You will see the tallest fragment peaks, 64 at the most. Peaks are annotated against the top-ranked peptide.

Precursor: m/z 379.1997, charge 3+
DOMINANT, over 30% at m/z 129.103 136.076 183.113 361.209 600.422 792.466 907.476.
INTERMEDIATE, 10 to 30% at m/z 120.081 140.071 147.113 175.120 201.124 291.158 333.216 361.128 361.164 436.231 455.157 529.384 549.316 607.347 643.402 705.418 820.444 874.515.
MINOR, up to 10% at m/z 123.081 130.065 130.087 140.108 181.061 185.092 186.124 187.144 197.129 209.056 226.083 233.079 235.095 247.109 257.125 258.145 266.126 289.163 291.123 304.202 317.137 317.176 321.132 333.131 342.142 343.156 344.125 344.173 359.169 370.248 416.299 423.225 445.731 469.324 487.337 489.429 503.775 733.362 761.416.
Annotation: y1 +R 175.120, y2 +N 289.163, y3 +F 436.231, y4 +I 549.316, y5 +R 705.418, y6 +D 820.444, y7 +S 907.476, y8^2+ +V 503.775, y7-NH3^2+ 445.731, a2 201.124, int(SDR) 359.169, immonium F 120.081
Sequences that fit:
1. EVSDRIFNR	99%
Monoisotopic mass: 1134.5782 Da | Share of listed intensity explained: 27% | Backbone bonds with an ion: 8 of 8 | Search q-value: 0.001 | Species: Homo sapiens | Order not shown by the fragments: none

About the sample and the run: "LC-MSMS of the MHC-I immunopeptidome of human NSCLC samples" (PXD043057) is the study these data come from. The sample analysed here came from Homo sapiens. Conditions of this sample: material: lung tumor tissue; clinical group: non-small cell lung carcinoma; extract: MHC class I immunoprecipitation (W6/32), eluted peptides. Proteolytic digestion was not part of the sample preparation. The peptides were measured on orbitrap.